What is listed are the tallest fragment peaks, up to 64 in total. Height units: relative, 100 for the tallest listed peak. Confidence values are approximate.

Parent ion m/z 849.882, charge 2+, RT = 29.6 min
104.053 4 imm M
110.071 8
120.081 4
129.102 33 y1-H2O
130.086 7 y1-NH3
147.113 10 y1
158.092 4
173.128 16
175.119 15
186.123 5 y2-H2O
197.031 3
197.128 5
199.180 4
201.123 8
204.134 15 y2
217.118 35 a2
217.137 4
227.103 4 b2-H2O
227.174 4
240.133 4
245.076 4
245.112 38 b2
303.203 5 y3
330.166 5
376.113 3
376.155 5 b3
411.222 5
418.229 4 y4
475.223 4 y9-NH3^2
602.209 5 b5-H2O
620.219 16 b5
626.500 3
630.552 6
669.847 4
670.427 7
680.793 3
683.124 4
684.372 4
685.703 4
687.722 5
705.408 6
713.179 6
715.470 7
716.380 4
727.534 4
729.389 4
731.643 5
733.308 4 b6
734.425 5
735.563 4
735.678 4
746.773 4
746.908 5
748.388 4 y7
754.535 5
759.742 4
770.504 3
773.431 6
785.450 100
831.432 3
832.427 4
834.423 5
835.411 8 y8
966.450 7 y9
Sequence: TE[+14.0157]MEDLMSSKDDVGK (prob. 90%)
Modified residues: methylation on E2 | Backbone bonds with an ion: 10 of 14 | Neutral mass: 1697.749 Da

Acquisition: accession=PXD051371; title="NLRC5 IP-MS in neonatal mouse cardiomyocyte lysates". The sample originates from Mus musculus. Peptides were produced with trypsin as the protease. The mass spectrometer used was Q Exactive HF, with HCD as the fragmentation method.